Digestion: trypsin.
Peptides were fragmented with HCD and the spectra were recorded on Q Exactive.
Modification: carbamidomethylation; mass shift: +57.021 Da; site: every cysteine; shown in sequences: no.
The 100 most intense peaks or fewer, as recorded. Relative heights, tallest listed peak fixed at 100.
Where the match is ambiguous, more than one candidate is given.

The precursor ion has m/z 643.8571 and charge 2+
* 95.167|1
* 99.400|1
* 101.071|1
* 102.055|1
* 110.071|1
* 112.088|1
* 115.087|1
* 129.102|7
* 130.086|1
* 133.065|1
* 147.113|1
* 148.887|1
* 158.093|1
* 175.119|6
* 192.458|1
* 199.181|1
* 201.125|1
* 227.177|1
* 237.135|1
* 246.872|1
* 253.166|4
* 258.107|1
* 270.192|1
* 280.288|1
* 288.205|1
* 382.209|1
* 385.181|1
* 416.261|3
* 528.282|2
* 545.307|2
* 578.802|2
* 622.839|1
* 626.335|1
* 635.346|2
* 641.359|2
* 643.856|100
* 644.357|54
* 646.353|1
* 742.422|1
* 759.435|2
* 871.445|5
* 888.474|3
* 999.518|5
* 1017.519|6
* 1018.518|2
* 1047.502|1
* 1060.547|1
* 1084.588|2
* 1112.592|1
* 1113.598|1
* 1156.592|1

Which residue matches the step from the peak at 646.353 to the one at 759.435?
Gap of 113.082 observed, consistent with residue mass 113.084 for leucine or isoleucine (L/I).

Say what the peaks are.
y1 (175.119) | y2 (288.205) | y3 (416.261) | y4 (545.307) | y5 (646.353) | y6 (759.435) | y7 (888.474) | y8 (1017.519) | b2 (270.192) | b4 (528.282) | b5 (641.359) | b6 (742.422) | b7 (871.445) | b8 (999.518) | b9 (1112.592) | y1-NH3 (158.093) | y9-NH3 (1156.592) | y9-NH3^2 (578.802) | b2-NH3 (253.166) | b3-NH3 (382.209) | prec-NH3^2 (635.346) | prec^2 (643.856) | int. EQ (258.107) | immonium Q (101.071) | immonium E (102.055) | immonium R-NH3 (112.088) | prec^2+i (644.357) | y8+i (1018.518) | b9+i (1113.598)

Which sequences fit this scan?
LREEITEQIR
Reliability: high

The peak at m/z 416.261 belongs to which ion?
Identity of m/z 416.261: y3 - the last 3 residues (QIR), charge 1+.